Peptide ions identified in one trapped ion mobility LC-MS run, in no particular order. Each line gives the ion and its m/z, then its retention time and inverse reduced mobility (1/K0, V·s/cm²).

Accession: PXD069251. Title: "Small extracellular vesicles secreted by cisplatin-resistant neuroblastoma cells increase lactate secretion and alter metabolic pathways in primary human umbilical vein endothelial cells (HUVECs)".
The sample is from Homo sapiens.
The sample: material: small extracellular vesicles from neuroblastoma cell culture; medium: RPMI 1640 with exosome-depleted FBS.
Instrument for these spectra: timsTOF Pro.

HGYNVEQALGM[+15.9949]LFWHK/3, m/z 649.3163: 45.3 min, 1/K0 0.909
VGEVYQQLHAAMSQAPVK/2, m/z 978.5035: 33.4 min, 1/K0 1.199
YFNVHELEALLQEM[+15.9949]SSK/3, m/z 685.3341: 46.4 min, 1/K0 0.927
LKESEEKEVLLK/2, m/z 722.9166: 13.9 min, 1/K0 1.038
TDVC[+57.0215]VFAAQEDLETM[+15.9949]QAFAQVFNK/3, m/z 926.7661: 53.3 min, 1/K0 1.037
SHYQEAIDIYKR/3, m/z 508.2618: 17.4 min, 1/K0 0.804
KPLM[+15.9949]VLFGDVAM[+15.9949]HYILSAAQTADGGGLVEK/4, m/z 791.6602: 51.2 min, 1/K0 1.034
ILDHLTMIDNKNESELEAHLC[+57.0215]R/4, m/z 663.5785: 32.8 min, 1/K0 0.933
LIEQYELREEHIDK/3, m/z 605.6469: 21.4 min, 1/K0 0.849
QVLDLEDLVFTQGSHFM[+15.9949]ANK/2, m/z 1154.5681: 47.4 min, 1/K0 1.358
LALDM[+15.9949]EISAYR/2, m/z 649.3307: 31.9 min, 1/K0 0.947
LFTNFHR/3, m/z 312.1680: 15.9 min, 1/K0 0.677
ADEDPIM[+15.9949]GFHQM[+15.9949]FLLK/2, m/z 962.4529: 38.0 min, 1/K0 1.151
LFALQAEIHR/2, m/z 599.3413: 28.4 min, 1/K0 0.941
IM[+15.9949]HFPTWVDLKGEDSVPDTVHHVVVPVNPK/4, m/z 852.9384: 37.4 min, 1/K0 1.098
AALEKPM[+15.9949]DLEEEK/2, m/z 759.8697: 16.0 min, 1/K0 1.055
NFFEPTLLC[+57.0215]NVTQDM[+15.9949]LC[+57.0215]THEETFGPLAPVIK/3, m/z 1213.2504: 54.8 min, 1/K0 1.137
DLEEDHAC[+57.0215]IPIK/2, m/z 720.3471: 24.4 min, 1/K0 0.988
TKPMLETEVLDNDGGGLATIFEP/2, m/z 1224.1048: 53.4 min, 1/K0 1.326
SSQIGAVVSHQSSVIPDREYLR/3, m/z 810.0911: 28.7 min, 1/K0 1.010
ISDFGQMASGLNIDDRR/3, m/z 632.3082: 33.3 min, 1/K0 0.916
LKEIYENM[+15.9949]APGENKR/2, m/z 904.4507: 11.8 min, 1/K0 1.122
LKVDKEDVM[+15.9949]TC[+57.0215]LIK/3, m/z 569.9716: 22.1 min, 1/K0 0.845
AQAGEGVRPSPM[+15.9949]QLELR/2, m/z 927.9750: 21.7 min, 1/K0 1.153
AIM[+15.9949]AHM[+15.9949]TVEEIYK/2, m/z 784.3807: 18.9 min, 1/K0 1.056
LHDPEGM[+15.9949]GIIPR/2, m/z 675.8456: 19.9 min, 1/K0 0.970